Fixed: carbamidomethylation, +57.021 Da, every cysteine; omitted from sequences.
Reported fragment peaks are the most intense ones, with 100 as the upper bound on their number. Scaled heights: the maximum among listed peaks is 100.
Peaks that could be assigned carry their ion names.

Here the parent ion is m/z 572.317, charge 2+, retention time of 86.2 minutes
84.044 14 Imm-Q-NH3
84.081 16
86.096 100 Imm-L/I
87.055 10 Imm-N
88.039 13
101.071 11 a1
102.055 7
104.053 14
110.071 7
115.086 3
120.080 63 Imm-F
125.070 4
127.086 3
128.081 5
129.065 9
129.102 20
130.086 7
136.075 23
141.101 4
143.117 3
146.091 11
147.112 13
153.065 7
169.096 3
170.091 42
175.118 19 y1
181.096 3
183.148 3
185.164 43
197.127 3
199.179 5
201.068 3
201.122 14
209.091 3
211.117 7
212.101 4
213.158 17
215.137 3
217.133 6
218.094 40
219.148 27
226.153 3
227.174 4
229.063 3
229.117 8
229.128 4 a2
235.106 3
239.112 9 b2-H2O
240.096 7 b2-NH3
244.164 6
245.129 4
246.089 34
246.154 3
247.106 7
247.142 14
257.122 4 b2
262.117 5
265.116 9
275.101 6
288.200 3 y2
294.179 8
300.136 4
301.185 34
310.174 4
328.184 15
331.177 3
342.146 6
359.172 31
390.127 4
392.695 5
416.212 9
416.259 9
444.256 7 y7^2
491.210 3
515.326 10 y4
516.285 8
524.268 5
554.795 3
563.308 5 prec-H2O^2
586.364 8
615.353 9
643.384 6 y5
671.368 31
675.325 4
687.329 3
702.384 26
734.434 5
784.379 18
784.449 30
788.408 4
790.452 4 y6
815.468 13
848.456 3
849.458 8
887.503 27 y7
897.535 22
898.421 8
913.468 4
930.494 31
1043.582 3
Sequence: QQPFQNLLR
Reliability: 90%
Modified residues: none | Calculated monoisotopic mass: 1142.6196 Da | Share of listed intensity explained: 26% | Cleavages seen: 6 of 8 | Source protein: Regulator of nonsense transcripts 2 (UPF2, A0A671Y960) | Residues: 350-358 | Taxon: Sparus aurata | Order not shown by the fragments: N6-L7
Probable co-eluting peptide: NMLLVGVDGPK, charge 2, m/z 571.82; its peaks: 147.112 = y1, 244.164 = y2, 246.089 = b2, 301.185 = y3, 359.172 = b3, 416.212 = y4, 671.368 = y7, 784.449 = y8, 897.535 = y9

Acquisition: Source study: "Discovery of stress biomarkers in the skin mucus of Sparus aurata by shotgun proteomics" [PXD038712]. Derived from Sparus aurata. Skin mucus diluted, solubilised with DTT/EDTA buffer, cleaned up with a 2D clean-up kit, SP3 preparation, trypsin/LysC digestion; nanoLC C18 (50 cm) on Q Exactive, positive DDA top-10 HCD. The sample: material: skin mucus; treatment: hypoxia. The peptides result from digestion with trypsin. Instrument for these spectra: Q Exactive.